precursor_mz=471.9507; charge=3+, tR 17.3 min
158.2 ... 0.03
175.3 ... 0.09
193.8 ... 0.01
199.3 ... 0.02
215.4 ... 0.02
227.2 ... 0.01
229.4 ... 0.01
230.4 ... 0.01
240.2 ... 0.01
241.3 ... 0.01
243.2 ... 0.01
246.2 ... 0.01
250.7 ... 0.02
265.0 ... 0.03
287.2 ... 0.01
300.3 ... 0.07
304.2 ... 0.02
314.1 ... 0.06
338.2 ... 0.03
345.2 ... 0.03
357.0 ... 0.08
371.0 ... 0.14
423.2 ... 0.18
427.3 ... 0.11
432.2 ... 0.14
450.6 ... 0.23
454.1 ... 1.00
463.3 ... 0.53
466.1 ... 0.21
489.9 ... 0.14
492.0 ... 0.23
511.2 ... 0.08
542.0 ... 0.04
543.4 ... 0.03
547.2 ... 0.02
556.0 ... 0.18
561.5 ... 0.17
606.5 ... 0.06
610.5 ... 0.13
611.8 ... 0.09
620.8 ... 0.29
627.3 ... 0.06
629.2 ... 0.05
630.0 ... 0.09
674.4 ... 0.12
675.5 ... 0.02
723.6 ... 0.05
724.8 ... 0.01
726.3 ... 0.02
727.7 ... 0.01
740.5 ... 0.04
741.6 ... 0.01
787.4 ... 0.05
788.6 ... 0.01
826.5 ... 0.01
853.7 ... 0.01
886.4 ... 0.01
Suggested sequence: [TMT6plex]-RAAVLLEQER
Confidence: 0.99
Other candidates: none close
Mods: a TMT 6/10/11-plex tag on the N-terminus; Chemical formula: C58[13C]4H109N18[15N]O18; Theoretical neutral mass: 1412.8303 Da; Error: +0.0 ppm; Matched intensity: 42%; Cleavages seen: 7 of 9; Organism: Homo sapiens; Measured neutral mass: 1412.830 Da; Residues the ladder does not order: R1-A3
Ion assignments: 158.2 [y1-NH3], 175.3 [y1], 265.0 [b3^2], 371.0 [b5^2], 427.3 [b6^2], 432.2 [y3], 466.1 [parent-H2O^3], 492.0 [b7^2], 543.4 [y4-H2O], 556.0 [b8^2], 561.5 [y4], 610.5 [b4-NH3], 620.8 [b9^2], 627.3 [b4], 674.4 [y5], 675.5 [y5+i], 723.6 [b5-NH3], 724.8 [b5-NH3+i], 740.5 [b5], 741.6 [b5+i], 787.4 [y6], 788.6 [y6+i]

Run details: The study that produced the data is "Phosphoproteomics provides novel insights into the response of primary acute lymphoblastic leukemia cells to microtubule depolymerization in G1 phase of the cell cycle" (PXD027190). In terms of species, the sample is from Homo sapiens. Cleaved with trypsin. Mass spectrometer: Orbitrap Fusion Lumos. The fragment scans are low resolution (about ±0.5 m/z).